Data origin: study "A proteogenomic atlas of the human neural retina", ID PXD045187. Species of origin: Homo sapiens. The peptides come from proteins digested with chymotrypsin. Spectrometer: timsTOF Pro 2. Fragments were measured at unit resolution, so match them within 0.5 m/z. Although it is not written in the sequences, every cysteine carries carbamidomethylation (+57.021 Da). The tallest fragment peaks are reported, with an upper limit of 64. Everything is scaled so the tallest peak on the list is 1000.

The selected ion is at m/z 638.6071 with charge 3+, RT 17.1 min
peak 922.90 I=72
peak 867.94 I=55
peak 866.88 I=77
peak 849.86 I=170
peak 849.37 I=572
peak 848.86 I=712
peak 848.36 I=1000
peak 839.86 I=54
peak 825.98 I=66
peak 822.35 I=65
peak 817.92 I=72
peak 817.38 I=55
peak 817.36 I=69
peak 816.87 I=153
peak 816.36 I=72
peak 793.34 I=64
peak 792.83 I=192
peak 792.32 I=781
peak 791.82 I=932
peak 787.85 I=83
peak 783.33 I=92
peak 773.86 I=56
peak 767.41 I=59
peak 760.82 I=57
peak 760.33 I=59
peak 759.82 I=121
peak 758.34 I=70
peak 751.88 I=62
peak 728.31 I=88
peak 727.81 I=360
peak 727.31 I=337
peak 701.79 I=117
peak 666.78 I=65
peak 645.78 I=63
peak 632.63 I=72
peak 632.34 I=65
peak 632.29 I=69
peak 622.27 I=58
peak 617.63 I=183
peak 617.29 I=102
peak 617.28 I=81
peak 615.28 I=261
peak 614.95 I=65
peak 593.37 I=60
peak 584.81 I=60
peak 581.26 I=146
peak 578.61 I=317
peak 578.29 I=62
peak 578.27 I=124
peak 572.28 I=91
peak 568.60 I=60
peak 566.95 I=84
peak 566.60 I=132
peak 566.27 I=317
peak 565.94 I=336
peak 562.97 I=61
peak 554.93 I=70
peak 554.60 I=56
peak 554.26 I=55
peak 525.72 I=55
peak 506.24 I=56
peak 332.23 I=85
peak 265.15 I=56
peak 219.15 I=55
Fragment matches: 581.26 y9++, 727.31 y11++, 791.82 y12++, 848.36 y13++, 565.94 y13+++, 615.28 y14+++, 219.15 b2, 332.23 b3, 787.85 b12++, 866.88 b14++, 578.61 b14+++, 572.28 y9-H2O++ or b14-H2O+++
Leading candidate: AFIEYEHERDM[Oxidation]HSAY 0.98
Modified residues: oxidation on M11
Formula: C84H116N22O28S
Calculated mass: 1912.8050 Da
Precursor error: -2.9 ppm
Bonds covered: 7 of 14
Protein: U1 small nuclear ribonucleoprotein 70 kDa (SNRNP70, P08621)
Protein positions: 147-161
Protein's organism: Homo sapiens